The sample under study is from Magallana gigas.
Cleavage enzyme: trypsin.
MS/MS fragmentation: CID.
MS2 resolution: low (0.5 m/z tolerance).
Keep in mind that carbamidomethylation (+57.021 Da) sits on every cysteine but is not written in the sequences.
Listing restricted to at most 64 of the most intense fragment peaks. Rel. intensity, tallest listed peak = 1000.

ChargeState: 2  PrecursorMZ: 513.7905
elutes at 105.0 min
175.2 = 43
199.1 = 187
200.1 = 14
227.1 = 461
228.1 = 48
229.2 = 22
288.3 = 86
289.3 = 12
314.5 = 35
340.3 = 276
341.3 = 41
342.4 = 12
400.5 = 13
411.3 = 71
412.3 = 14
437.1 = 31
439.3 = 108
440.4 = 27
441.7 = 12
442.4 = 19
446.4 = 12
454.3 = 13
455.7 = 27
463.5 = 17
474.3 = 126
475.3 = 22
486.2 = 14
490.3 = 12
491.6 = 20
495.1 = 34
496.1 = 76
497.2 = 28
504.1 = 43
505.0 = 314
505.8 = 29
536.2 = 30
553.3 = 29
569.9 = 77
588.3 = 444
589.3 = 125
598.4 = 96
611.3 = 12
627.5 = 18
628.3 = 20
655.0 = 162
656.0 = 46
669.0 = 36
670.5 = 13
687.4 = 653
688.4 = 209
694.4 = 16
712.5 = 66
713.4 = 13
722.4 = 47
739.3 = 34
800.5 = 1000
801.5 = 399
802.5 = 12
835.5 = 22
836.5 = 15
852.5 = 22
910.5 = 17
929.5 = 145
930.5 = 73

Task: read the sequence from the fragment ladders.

Precursor m/z 513.7905 at 2+ works out to 1025.566 Da neutral mass.

y ladder, read from the C-terminal end, beginning with water plus a proton (19.018):
y1 175.2: +156.2 = R
y2 288.3: +113.1 = L/I
y3 474.3: +186.0 = W
y4 588.3: +114.0 = N
y5 687.4: +99.1 = V
y6 800.5: +113.1 = L/I
y7 929.5: +129.0 = E
From the final y ion to the full peptide (MH+): 97.1 = P

Here is the b series, read from the N-terminus and starting from a proton (1.007):
b2 227.1: +226.1 = a mass that would fit E + P, or L/I + L/I
b3 340.3: +113.2 = L/I
b4 439.3: +99.0 = V
b5 553.3: +114.0 = N
b6 739.3: +186.0 = W
b7 852.5: +113.2 = L/I
Gap from the last b ion to MH+ - H2O: 156.1 = R

Matched peptide: PEIVNWLR. Calculated mass: 1025.566 Da. These steps cannot tell L from I.

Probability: 99%
Fragment assignments:
175.2	y1
199.1	a2
227.1	b2
288.3	y2
340.3	b3
411.3	a4
439.3	b4
440.4	b4 iso1
474.3	y3
475.3	y3 iso1
505.0	p-H2O^2
536.2	b5-NH3
553.3	b5
588.3	y4
589.3	y4 iso1
687.4	y5
688.4	y5 iso1
722.4	b6-NH3
739.3	b6
800.5	y6
801.5	y6 iso1
835.5	b7-NH3
852.5	b7
929.5	y7
930.5	y7 iso1